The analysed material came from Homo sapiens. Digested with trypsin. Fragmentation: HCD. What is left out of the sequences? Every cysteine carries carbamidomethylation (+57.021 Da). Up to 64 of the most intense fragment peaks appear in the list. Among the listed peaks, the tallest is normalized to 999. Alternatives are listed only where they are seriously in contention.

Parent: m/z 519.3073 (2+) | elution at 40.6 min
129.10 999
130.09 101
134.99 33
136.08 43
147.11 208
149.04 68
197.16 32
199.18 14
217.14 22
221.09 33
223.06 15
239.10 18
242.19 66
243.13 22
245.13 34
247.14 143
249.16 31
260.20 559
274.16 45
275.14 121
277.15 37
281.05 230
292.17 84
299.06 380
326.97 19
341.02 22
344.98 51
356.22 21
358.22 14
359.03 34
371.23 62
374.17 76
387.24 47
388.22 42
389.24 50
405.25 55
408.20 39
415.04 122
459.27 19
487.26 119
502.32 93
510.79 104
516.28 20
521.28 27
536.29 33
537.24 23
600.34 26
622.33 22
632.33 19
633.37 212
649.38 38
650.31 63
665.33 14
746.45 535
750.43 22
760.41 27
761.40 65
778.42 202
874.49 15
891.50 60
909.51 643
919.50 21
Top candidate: KYIMLEIK
Assignment confidence: confident
Mods: none | Formula: C49H84N10O12S | Explained intensity: 77% | Cleavages seen: 7 of 7 | Measured neutral mass: 1036.600 Da
Interpreted peaks: 129.10: y1-H2O, 130.09: y1-NH3, 136.08: immonium Y, 147.11: y1, 217.14: int(IM-CO), 242.19: y2-H2O, 243.13: int(LE), 245.13: int(IM), 249.16: int(YI-CO), 260.20: y2, 274.16: b2-H2O, 275.14: b2-NH3, 277.15: int(YI), 292.17: b2, 356.22: int(LEI), 358.22: int(IML), 371.23: y3-H2O, 374.17: int(MLE), 387.24: b3-H2O, 388.22: b3-NH3, 389.24: y3, 405.25: b3, 408.20: int(YIM), 487.26: int(IMLE), 502.32: y4, 510.79: p-NH3^2, 521.28: int(YIML), 536.29: b4, 633.37: y5, 649.38: b5, 746.45: y6, 760.41: b6-H2O, 761.40: b6-NH3, 778.42: b6, 891.50: b7, 909.51: y7